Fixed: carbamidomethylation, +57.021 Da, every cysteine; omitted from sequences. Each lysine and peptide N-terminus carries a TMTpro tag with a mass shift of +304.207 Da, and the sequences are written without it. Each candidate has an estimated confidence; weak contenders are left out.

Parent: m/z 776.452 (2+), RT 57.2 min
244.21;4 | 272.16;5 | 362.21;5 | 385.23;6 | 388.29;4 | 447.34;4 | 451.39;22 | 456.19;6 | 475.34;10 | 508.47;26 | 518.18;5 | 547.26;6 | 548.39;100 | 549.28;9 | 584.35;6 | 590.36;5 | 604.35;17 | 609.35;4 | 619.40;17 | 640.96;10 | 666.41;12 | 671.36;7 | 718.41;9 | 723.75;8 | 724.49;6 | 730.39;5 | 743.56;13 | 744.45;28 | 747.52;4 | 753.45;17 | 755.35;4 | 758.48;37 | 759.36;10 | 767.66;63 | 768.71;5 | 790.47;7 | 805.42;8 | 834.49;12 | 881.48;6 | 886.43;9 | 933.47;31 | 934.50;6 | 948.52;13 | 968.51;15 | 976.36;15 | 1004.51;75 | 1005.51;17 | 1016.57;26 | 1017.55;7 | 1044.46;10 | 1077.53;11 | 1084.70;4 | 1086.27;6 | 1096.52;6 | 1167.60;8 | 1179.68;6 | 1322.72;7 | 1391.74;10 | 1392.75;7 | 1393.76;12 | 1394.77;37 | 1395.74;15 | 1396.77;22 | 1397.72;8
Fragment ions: 451.39 y1 +K, 548.39 y2 +P, 619.40 y3 +A, 747.52 y4 +Q, 834.49 y5 +S, 948.52 y6 +N, 1077.53 y7 +E, 362.21 b1 +G, 475.34 b2 +I, 604.35 b3 +E, 718.41 b4 +N, 805.42 b5 +S, 933.47 b6 +Q, 1004.51 b7 +A, 730.39 y4-17, 447.34 a2, 767.66 prec-18^2+, 549.28 y2 13C, 934.50 b6 13C, 1005.51 b7 13C
Hits:
1) GIENSQAPK 99%
Calculated mass: 1550.8914 Da; Matched intensity: 48%; Cleavages seen: 8 of 8; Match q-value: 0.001; From protein: Inhibitor of Bruton tyrosine kinase (IBTK, Q9P2D0); Residues: 1231-1239; Observed mass: 1550.889 Da

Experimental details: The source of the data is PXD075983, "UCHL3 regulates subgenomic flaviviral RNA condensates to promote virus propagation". The sample material stems from Homo sapiens. Sample conditions: strain: HEK293; material: streptavidin pulldown of cell lysate; extract: biotinylated proteins (BASU proximity labelling, streptavidin enrichment); mixed conditions: ZIKV sfRNA-BoxB or control RNA motif, Zika virus or mock infection. The sample was digested using trypsin. Peptides were fragmented with CID and the spectra were recorded on Q Exactive HF. Expect fragment mass errors of up to 0.5 m/z.